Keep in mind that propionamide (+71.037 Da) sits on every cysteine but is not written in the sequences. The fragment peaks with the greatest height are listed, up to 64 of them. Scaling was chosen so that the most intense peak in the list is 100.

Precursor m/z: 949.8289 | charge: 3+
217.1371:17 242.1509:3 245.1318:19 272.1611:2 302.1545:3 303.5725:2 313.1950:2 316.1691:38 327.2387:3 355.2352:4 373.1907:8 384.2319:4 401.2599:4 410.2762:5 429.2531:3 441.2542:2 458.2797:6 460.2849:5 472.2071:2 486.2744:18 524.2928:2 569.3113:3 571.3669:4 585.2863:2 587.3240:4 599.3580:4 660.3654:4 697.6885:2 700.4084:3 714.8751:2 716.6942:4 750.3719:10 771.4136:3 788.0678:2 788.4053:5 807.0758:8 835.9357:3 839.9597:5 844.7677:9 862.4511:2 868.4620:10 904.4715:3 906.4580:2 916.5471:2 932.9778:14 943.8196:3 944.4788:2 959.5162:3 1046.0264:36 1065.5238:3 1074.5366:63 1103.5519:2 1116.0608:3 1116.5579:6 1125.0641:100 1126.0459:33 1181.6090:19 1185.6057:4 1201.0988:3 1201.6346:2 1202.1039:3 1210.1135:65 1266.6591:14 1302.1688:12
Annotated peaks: y4 460.2849 | y6 660.3654 | y9 959.5162 | y11 1185.6057 | y13 2+ 714.8751 | y14 2+ 771.4136 | y15 2+ 835.9357 | y16 2+ 904.4715 | y17 2+ 932.9778 | y19 2+ 1046.0264 | y20 2+ 1074.5366 | y21 2+ 1125.0641 | y22 2+ 1181.6090 | y23 2+ 1210.1135 | y24 2+ 1266.6591 | y24 3+ 844.7677 | y25 2+ 1302.1688 | b2 245.1318 | b3 316.1691 | b4 429.2531 | b5 486.2744 | b6 599.3580 | b7 700.4084 | y20-H2O 2+ 1065.5238 | y21-H2O 2+ 1116.0608 | y21-NH3 2+ 1116.5579 | y23-H2O 2+ 1201.0988 | a2 217.1371 | a4 401.2599 | a5 458.2797 | a6 571.3669 | prec-H2O 3+ 943.8196 | int. ALG 242.1509 | int. GIT 272.1611 | int. LALG 355.2352
Top hit: MLALGITGPEGHELSRPEAVEAEATLR
Assignment confidence: 99%
Competing matches: n/a
Precursor mass error: +1.8 ppm
Intensity explained: 79%
Backbone bonds with an ion: 16 of 26
Neutral mass: 2846.465 Da
Residues whose order the peaks leave open: M1-L2, P9-E10, S15-R16, P17-E18, A19-E21, A22-E23, A24-R27

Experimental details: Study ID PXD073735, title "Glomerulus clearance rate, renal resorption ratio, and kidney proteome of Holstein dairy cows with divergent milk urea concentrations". Origin (species): Bos taurus. The sample: strain: German Holstein; material: kidney cortex and medulla; medium: total mixed ration, 15% crude protein. Enzyme: trypsin. Measured on Q Exactive HF.